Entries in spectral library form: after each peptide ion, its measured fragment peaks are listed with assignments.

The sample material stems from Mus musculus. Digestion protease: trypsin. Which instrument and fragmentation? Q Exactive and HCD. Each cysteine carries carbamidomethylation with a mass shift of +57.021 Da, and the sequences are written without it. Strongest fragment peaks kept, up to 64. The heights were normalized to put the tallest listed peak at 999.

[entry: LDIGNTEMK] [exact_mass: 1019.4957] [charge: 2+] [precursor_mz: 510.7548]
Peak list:
m/z = 72.081; int = 74
m/z = 84.045; int = 30; label = imm(E-H2O)
m/z = 84.081; int = 98; label = imm(K-NH3)
m/z = 86.097; int = 999; label = imm(L/I)
m/z = 87.056; int = 15; label = imm(N)
m/z = 91.782; int = 30
m/z = 101.071; int = 22
m/z = 102.055; int = 58; label = imm(E)
m/z = 104.053; int = 16; label = imm(M)
m/z = 110.072; int = 97
m/z = 120.081; int = 73
m/z = 127.087; int = 15
m/z = 129.066; int = 18
m/z = 129.102; int = 109; label = y1-H2O
m/z = 130.086; int = 60; label = y1-NH3
m/z = 136.076; int = 86
m/z = 143.118; int = 27; label = int. IG-CO
m/z = 147.113; int = 118; label = y1
m/z = 148.097; int = 16
m/z = 157.133; int = 32
m/z = 159.113; int = 15
m/z = 169.133; int = 22
m/z = 171.113; int = 17; label = int. IG
m/z = 173.093; int = 15
m/z = 173.128; int = 128
m/z = 175.119; int = 54
m/z = 183.113; int = 101
m/z = 197.128; int = 85
m/z = 201.123; int = 186; label = a2
m/z = 204.134; int = 17
m/z = 207.113; int = 27
m/z = 215.139; int = 24
m/z = 229.118; int = 159; label = b2
m/z = 249.123; int = 34
m/z = 258.145; int = 23
m/z = 276.155; int = 16
m/z = 278.153; int = 60; label = y2
m/z = 296.197; int = 18
m/z = 301.188; int = 18
m/z = 304.162; int = 19
m/z = 312.192; int = 22
m/z = 338.182; int = 27
m/z = 402.161; int = 24; label = int. GNTE
m/z = 410.705; int = 88
m/z = 413.898; int = 24
m/z = 414.230; int = 18
m/z = 417.246; int = 21
m/z = 488.285; int = 45
m/z = 508.245; int = 22; label = y4
m/z = 552.304; int = 19
m/z = 558.260; int = 21
m/z = 562.302; int = 28
m/z = 571.812; int = 25
m/z = 572.322; int = 42
m/z = 617.327; int = 22
m/z = 620.346; int = 16
m/z = 620.842; int = 24
m/z = 622.283; int = 40; label = y5
m/z = 647.353; int = 28
m/z = 679.307; int = 186; label = y6
m/z = 683.344; int = 22
m/z = 745.377; int = 20
m/z = 792.393; int = 116; label = y7
m/z = 907.418; int = 67; label = y8
END
P(correct): 99%

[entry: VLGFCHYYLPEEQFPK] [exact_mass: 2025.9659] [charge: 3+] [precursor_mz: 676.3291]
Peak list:
m/z = 147.113; int = 158; label = y1
m/z = 185.165; int = 867; label = a2
m/z = 187.144; int = 69
m/z = 199.108; int = 91; label = int. PE-CO
m/z = 213.160; int = 268; label = b2
m/z = 226.155; int = 89; label = y2-H2O
m/z = 227.103; int = 152; label = int. PE
m/z = 233.165; int = 83
m/z = 234.145; int = 92
m/z = 235.144; int = 137
m/z = 244.166; int = 465; label = y2
m/z = 249.160; int = 381; label = int. YL-CO
m/z = 258.146; int = 113
m/z = 263.139; int = 131
m/z = 272.172; int = 87
m/z = 277.155; int = 346; label = int. YL
m/z = 298.098; int = 97; label = int. CH
m/z = 356.146; int = 187; label = int. PEE
m/z = 385.255; int = 127
m/z = 391.236; int = 165; label = y3
m/z = 424.224; int = 183
m/z = 437.718; int = 401; label = y7²⁺
m/z = 474.191; int = 91
m/z = 484.204; int = 212; label = int. PEEQ
m/z = 502.187; int = 131; label = int. GFCH
m/z = 506.737; int = 73
m/z = 519.291; int = 74; label = y4
m/z = 603.276; int = 99
m/z = 631.268; int = 219; label = int. PEEQF
m/z = 637.253; int = 127
m/z = 648.335; int = 170; label = y5
m/z = 652.310; int = 67
m/z = 652.558; int = 76
m/z = 652.806; int = 86
m/z = 665.252; int = 246
m/z = 730.369; int = 95
m/z = 743.431; int = 142
m/z = 746.357; int = 100
m/z = 777.383; int = 146; label = y6
m/z = 778.347; int = 132
m/z = 789.490; int = 83
m/z = 792.415; int = 84
m/z = 800.328; int = 91
m/z = 817.407; int = 555
m/z = 827.438; int = 74
m/z = 827.944; int = 112
m/z = 828.314; int = 190
m/z = 874.432; int = 999; label = y7
m/z = 877.409; int = 171; label = b7
m/z = 907.919; int = 291; label = y14²⁺
m/z = 908.417; int = 442; label = y14²⁺ isotope
m/z = 913.409; int = 87
m/z = 930.491; int = 283
m/z = 941.397; int = 396
m/z = 964.450; int = 108; label = y15²⁺
m/z = 964.958; int = 170; label = y15²⁺ isotope
m/z = 975.545; int = 69
m/z = 987.516; int = 200; label = y8
m/z = 1040.469; int = 227; label = b8
m/z = 1054.491; int = 117
m/z = 1077.560; int = 578
m/z = 1150.581; int = 240; label = y9
m/z = 1153.549; int = 117; label = b9
m/z = 1313.633; int = 147; label = y10
END
P(correct): 99%